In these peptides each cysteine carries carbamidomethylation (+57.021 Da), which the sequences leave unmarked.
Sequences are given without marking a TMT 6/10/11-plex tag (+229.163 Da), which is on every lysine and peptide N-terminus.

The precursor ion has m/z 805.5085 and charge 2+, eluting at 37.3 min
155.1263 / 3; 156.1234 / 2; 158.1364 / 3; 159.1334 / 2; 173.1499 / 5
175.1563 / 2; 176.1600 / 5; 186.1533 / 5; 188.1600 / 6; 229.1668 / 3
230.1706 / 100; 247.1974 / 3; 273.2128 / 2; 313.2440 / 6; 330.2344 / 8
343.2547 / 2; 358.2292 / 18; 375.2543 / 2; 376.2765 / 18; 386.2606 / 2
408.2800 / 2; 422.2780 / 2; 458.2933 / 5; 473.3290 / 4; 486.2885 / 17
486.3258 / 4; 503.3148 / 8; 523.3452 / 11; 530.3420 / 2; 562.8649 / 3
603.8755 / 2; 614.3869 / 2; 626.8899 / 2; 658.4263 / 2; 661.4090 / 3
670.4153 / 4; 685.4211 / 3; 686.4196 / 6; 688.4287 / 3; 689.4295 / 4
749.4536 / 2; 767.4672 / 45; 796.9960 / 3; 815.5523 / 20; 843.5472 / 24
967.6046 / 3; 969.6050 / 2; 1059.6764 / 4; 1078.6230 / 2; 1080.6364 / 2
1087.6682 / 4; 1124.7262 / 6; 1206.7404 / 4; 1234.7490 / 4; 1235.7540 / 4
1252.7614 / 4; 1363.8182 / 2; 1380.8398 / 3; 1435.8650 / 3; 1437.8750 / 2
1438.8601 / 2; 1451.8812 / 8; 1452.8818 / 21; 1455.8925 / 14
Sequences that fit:
1) QQKPFFK | secure
Error: +4.0 ppm
Matched intensity: 63%
Cleavages seen: 6 of 6
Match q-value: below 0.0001
Protein: Titin (Ttn, A2ASS6)
Species: Mus musculus
Precursor neutral mass: 1609.002 Da
What each peak is: intact tag at 230.1706, a1 at 330.2344, b1 at 358.2292, y1 at 376.2765, a2 at 458.2933, b2 at 486.2885, int QK at 486.3258, y2 at 523.3452, y5²⁺ at 562.8649, y6²⁺ at 626.8899, y3 at 670.4153, y4-H2O at 749.4536, y4 at 767.4672, precursor-NH3²⁺ at 796.9960, a3 at 815.5523, b3 at 843.5472, a5 at 1059.6764, b5 at 1087.6682, y5 at 1124.7262, y6-NH3 at 1235.7540

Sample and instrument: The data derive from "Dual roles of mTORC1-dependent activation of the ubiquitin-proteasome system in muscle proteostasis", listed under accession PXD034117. Biological source: Mus musculus. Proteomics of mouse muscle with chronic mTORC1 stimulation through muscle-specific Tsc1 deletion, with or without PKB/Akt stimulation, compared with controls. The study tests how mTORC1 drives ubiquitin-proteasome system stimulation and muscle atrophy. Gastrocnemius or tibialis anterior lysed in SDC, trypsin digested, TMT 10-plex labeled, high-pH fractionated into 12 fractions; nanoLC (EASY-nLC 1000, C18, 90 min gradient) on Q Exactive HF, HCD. Recorded for this sample: material: skeletal muscle. Protease used: trypsin. Spectra from Q Exactive HF.